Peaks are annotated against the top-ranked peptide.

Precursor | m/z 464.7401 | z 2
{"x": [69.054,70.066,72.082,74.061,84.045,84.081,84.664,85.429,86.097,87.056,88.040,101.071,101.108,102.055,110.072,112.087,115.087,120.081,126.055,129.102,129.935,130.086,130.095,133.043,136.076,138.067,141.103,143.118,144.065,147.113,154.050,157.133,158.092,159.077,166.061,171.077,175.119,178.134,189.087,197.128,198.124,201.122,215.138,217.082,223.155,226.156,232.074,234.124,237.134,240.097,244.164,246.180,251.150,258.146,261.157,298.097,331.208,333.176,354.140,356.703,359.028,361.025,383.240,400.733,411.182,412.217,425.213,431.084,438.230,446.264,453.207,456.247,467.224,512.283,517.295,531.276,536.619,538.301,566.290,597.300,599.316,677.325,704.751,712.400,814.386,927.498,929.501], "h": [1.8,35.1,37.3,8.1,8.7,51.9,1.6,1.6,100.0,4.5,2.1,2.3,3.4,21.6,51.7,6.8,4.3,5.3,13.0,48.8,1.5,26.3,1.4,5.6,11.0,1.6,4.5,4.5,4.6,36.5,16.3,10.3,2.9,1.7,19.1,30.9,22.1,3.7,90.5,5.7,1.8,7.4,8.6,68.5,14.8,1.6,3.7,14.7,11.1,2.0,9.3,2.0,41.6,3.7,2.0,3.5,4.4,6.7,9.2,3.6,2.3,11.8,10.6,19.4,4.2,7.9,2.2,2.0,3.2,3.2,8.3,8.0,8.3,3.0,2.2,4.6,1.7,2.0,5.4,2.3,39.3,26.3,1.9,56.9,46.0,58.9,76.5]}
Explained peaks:
72.082 immonium V
84.045 immonium E-H2O
84.081 immonium K-NH3
86.097 immonium L/I
101.108 immonium K
102.055 immonium E
110.072 immonium H
129.102 y_1-H2O
130.086 y_1-NH3
147.113 y_1
189.087 a_2
217.082 b_2
246.180 y_2
354.140 internal SEH
356.703 y_6^2
383.240 y_3
412.217 y_7-H2O^2
453.207 internal SEHV
467.224 internal LSEH
512.283 y_4
599.316 y_5
712.400 y_6
Shortlist:
- SELSEHVK, 95%
Modifications: none; Molecular formula: C39H65N11O15; Calculated monoisotopic mass: 927.4662 Da; Precursor mass error: -0.6 ppm; Share of listed intensity explained: 51%; Bond coverage: 6 of 7; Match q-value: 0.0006; Source protein: Rho GTPase-activating protein 1 (Arhgap1, Q5FWK3); Position in protein: 193-200; Taxon: Mus musculus; Residues the ladder does not order: S1-E2
Probably mixed in: LHC(cam)ALGEK (2+), giving b_2 251.150, y_3 333.176, b_3 411.182, y_4 446.264, y_5 517.295, y_6 677.325, y_7 814.386

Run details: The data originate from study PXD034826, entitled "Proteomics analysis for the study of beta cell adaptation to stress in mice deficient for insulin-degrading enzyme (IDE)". Species of origin: Mus musculus. Digestion was done with trypsin. The peptides were measured on timsTOF. Note that fragments of known charge are reported as if singly charged.